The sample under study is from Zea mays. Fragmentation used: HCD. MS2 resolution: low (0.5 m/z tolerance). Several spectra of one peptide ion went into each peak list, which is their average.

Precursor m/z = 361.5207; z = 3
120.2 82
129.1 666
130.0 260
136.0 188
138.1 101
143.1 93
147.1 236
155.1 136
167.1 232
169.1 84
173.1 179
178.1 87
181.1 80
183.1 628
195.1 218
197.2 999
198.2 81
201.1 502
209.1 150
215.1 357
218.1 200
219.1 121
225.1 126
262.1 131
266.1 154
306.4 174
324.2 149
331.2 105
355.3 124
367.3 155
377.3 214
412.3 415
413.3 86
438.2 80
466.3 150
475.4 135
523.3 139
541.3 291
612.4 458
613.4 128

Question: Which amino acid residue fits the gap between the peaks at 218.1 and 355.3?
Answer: Here the gap is 137.2, a match for histidine (H) with its residue mass of 137.1.

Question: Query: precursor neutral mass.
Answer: Applying (m/z − 1.00728) × 3 yields 1081.540 Da.

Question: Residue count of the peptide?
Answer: Residues: 10.

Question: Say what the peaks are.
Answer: y1 (147.1) | y2 (218.1) | y3 (355.3) | y4 (412.3) | y5 (541.3) | y6 (612.4) | y1-H2O (129.1) | y2-NH3 (201.1) | b2-H2O (225.1) | a2 (215.1) | y4 isotope (413.3) | y6 isotope (613.4)

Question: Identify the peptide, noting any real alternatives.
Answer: EIEVAEGHAK
Confidence: 0.99

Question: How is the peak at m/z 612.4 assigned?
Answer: mz=612.4; ion=y6; description=the last 6 residues (AEGHAK), charge 1+